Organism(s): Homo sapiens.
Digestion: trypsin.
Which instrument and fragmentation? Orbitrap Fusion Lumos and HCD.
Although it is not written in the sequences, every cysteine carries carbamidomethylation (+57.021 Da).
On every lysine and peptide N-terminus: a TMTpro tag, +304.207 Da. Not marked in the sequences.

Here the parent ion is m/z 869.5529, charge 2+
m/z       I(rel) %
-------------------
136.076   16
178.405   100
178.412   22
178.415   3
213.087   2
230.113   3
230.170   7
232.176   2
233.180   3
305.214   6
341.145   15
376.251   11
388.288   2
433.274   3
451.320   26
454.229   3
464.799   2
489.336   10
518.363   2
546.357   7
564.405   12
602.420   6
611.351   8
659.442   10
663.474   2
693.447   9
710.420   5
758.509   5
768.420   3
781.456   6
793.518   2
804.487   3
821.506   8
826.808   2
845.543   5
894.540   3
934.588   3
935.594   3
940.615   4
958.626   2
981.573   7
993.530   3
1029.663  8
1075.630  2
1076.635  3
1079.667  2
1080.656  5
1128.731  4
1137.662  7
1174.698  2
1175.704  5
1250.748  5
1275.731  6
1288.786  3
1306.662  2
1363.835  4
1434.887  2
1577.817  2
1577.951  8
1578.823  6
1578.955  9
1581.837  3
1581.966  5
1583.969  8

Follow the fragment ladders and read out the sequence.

The 2+ precursor ion, m/z 869.5529, has neutral mass 1737.091 Da.

y ladder (C-terminus first), start = water + proton (19.018):
y1 451.320: +432.302 = K(+304.21)
y2 564.405: +113.085 = L/I
y3 663.474: +99.069 = V
y(n) 1079.667: +416.193 = an unresolved gap
What remains between the final y ion and the whole peptide (MH+)? 658.43 = an unresolved gap

The b series goes from the N-terminus, and its starting value is a proton (1.007):
b1 376.251: +375.244 = A with the terminal +304.21
b2 433.274: +57.023 = G
b3 546.357: +113.083 = L/I
b4 659.442: +113.085 = L/I
b(n) 1075.630: +416.188 = an unresolved gap
b(n) 1174.698: +99.068 = V
From the final b ion to the whole peptide (MH+ minus water): 545.39 = a gap, perhaps K(+304.21) + L/I

So far the sequence reads AGLL[416.188 Da]VLK, with masses in place of the unread parts. I and L are not distinguished.

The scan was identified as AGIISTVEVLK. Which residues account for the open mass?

Gap 416.188 -> STVE (416.191)
Total: 1737.090 Da calculated, 1737.091 Da from the precursor.

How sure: near certain, 98%
Peak assignments:
* 305.214 = intact tag
* 376.251 = b(1)
* 433.274 = b(2)
* 451.320 = y(1)
* 518.363 = a(3)
* 546.357 = b(3)
* 564.405 = y(2)
* 659.442 = b(4)
* 663.474 = y(3)
* 1075.630 = b(8)
* 1076.635 = b(8) isotope
* 1079.667 = y(7)
* 1174.698 = b(9)